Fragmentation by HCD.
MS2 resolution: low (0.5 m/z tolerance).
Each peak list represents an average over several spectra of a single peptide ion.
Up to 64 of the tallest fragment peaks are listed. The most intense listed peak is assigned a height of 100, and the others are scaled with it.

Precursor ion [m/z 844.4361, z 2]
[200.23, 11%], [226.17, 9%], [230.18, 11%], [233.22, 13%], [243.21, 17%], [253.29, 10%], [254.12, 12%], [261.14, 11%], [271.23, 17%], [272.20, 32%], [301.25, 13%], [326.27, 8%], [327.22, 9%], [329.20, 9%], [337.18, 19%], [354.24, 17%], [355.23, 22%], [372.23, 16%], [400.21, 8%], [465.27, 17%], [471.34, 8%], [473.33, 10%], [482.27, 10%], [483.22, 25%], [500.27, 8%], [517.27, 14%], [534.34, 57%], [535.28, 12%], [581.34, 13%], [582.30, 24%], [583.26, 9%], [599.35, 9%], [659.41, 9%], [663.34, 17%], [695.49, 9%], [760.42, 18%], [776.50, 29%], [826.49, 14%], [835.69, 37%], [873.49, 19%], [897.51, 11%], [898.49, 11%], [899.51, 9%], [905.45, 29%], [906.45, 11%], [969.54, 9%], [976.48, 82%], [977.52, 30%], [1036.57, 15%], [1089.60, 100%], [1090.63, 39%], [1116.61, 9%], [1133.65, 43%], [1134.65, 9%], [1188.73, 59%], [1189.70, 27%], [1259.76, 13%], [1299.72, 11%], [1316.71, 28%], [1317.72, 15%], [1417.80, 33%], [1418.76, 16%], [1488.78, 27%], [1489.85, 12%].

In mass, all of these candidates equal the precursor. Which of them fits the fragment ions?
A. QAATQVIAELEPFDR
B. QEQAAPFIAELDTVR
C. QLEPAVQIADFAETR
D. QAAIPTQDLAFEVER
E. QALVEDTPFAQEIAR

A, which is QAATQVIAELEPFDR. Per candidate, the matched b and y ions number 15 for A, 0 for B, 2 for C, 5 for D and 3 for E.

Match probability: 99%
Marked peaks:
200.23 b_2
243.21 a_3
254.12 b_3-NH3
271.23 b_3
272.20 y_2-H2O
354.24 b_4-H2O
355.23 b_4-NH3
372.23 b_4
482.27 b_5-H2O
483.22 b_5-NH3
500.27 b_5
517.27 y_4-NH3
534.34 y_4
535.28 y_4 iso1
581.34 b_6-H2O
582.30 b_6-NH3
583.26 b_6-NH3 iso1
599.35 b_6
663.34 y_5
695.49 b_7-NH3
776.50 y_6
835.69 prec-H2O(2+)
905.45 y_7
906.45 y_7 iso1
976.48 y_8
977.52 y_8 iso1
1089.60 y_9
1090.63 y_9 iso1
1188.73 y_10
1189.70 y_10 iso1
1299.72 y_11-NH3
1316.71 y_11
1317.72 y_11 iso1
1417.80 y_12
1418.76 y_12 iso1
1488.78 y_13
1489.85 y_13 iso1